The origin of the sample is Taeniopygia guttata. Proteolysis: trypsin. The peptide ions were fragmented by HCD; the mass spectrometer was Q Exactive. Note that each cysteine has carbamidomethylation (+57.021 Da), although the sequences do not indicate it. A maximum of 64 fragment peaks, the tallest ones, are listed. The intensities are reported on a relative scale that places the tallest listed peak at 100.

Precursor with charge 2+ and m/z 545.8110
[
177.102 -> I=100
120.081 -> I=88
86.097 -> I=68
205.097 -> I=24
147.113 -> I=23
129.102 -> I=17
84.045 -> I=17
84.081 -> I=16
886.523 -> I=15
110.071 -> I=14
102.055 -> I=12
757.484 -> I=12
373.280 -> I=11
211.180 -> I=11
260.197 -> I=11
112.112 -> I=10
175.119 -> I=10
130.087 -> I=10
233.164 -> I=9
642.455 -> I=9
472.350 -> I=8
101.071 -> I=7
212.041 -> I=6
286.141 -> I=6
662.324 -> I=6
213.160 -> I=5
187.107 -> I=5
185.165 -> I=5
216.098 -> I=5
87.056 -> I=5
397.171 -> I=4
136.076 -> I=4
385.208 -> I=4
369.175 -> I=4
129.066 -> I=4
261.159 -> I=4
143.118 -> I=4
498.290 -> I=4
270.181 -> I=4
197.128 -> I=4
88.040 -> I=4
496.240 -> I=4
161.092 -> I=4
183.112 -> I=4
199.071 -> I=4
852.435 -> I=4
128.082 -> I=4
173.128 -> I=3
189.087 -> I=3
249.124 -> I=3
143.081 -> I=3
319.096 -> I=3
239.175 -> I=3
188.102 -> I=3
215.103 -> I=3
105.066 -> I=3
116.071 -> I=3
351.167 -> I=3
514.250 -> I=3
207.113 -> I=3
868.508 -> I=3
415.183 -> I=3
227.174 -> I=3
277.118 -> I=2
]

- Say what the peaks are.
  147.113  y1
260.197  y2
373.280  y3
472.350  y4
642.455  y6
757.484  y7
886.523  y8
205.097  b2
129.102  y1-18
130.087  y1-17
868.508  y8-18
177.102  a2
185.165  IV-28 internal
213.160  IV internal
227.174  LL internal
249.124  FE-28 internal
270.181  GIV internal
277.118  FE internal
286.141  DGI internal
385.208  DGIV internal
415.183  EDGI internal
84.045  imm E-18
84.081  imm K-17
86.097  imm L/I
88.040  imm D
102.055  imm E
120.081  imm F

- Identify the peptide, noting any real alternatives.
  GFEDGIVLLK
Est. probability: 0.99